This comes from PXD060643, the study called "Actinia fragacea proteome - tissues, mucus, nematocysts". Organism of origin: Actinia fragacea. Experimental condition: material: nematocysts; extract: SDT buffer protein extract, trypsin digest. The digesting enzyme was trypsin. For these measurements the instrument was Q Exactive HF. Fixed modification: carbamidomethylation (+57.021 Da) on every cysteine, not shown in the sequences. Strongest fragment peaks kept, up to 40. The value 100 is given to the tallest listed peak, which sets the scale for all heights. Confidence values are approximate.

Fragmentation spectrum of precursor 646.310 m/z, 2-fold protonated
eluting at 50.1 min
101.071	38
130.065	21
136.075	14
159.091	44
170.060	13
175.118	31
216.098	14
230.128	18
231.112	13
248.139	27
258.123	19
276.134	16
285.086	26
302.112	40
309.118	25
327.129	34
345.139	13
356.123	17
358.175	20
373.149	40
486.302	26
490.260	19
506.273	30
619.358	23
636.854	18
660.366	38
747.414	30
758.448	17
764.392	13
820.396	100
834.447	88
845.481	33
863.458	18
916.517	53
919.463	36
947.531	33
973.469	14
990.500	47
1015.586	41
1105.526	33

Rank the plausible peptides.
WDAVCGLSVER
Probability: 0.99

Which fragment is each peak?
175.118 [y1+], 490.260 [y4+], 660.366 [y6+], 820.396 [y7+], 919.463 [y8+], 990.500 [y9+], 1105.526 [y10+], 302.112 [b2+], 373.149 [b3+], 973.469 [y9-NH3+], 159.091 [immonium W]
Probable second peptide in the scan: ESQLSQISMLR [z=2] - 345.139 [b3+], 506.273 [y4+], 619.358 [y5+], 747.414 [y6+], 834.447 [y7+], 947.531 [y8+]